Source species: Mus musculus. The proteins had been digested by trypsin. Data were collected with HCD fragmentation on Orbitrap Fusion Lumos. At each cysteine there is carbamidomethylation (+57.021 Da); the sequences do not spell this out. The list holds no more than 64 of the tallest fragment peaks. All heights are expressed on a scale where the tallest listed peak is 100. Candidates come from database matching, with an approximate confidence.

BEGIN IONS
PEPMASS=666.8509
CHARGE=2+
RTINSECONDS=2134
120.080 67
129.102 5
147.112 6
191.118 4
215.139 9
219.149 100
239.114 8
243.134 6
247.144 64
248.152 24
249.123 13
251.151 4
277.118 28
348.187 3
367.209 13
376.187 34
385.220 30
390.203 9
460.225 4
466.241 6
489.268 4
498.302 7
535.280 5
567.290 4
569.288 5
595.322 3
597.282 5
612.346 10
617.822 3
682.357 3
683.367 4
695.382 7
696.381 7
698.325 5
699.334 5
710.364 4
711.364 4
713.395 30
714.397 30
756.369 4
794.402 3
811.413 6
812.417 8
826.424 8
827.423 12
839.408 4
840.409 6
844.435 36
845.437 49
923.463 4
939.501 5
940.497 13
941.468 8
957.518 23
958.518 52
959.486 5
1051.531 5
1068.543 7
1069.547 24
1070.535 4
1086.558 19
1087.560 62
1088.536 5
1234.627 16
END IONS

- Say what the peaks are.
  y1 +K	147.112
y3 +HT	385.220
y4 +L	498.302
y5 +N	612.346
y6 +T	713.395
y7 +M	844.435
y8 +L	957.518
y9 +E	1086.558
b2 +VF	247.144
b3 +E	376.187
b4 +L	489.268
y1-H2O	129.102
y3-H2O	367.209
y5-NH3	595.322
y6-H2O	695.382
y7-H2O	826.424
y8-H2O	939.501
y8-NH3	940.497
y9-H2O	1068.543
a2	219.149
a3	348.187
EL-CO internal	215.139
HT internal	239.114
EL internal	243.134
FE-CO internal	249.123
LH internal	251.151
FE internal	277.118
FEL internal	390.203
LMTN internal	460.225
TNLH internal	466.241
F immonium	120.080

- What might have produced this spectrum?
  VFELMTNLHTK
Posterior probability: 99%

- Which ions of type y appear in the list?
  y1, y3, y4, y5, y6, y7, y8 and y9.

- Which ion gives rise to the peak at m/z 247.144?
  At m/z 247.144 the ion is b2, which denotes the first 2 residues (VF), charge 1+.